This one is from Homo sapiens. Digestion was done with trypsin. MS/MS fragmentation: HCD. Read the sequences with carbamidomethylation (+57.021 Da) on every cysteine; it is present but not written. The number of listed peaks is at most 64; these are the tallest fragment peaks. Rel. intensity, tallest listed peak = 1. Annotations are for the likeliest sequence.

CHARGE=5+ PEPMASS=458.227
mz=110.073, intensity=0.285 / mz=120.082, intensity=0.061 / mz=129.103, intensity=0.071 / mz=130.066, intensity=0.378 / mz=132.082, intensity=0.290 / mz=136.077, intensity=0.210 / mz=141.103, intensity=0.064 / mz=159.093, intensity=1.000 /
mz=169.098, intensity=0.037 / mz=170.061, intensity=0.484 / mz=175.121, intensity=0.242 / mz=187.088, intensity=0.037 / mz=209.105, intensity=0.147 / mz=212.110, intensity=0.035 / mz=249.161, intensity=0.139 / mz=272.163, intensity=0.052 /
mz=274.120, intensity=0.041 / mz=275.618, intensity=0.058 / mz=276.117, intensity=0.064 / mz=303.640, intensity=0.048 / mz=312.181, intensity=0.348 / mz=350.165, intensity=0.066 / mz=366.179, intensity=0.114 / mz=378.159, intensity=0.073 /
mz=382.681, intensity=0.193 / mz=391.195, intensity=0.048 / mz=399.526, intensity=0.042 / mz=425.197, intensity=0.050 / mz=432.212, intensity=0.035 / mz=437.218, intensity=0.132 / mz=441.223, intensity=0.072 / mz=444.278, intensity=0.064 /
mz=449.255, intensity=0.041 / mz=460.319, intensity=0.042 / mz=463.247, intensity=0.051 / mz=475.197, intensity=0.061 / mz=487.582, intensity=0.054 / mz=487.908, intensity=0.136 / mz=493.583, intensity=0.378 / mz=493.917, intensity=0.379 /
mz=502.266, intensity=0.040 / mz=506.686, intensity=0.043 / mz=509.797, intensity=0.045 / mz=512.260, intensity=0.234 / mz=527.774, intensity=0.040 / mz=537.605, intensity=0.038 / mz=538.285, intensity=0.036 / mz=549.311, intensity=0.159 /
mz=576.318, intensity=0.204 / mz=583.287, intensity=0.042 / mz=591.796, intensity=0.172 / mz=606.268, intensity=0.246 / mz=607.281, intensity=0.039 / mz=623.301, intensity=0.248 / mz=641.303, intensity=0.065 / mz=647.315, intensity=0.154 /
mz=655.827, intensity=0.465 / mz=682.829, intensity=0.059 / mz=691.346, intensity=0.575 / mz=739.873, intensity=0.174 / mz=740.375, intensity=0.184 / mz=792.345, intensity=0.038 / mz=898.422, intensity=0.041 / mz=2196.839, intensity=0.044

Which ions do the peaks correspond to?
[(110.073, "Imm-H"), (141.103, "int PA-CO"), (159.093, "Imm-W"), (169.098, "int PA"), (175.121, "y1"), (209.105, "int AH"), (212.110, "y3-H2O^2"), (312.181, "y2"), (366.179, "int HLD"), (437.218, "int AHLD"), (441.223, "y3"), (487.582, "b12^3"), (493.583, "y12^3"), (493.917, "y12^3+i"), (512.260, "y4"), (527.774, "y8^2"), (583.287, "y9-NH3^2"), (591.796, "y9^2"), (623.301, "b5"), (641.303, "y5"), (647.315, "y10-NH3^2"), (655.827, "y10^2"), (682.829, "y11-NH3^2"), (691.346, "y11^2"), (739.873, "y12^2"), (740.375, "y12^2+i"), (898.422, "y7")]

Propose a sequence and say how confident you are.
WAHLDWPAQQRAWEAEHR, probability 99%

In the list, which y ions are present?
y1, y2, y3, y4, y5, y7, y8, y9, y10, y11 and y12.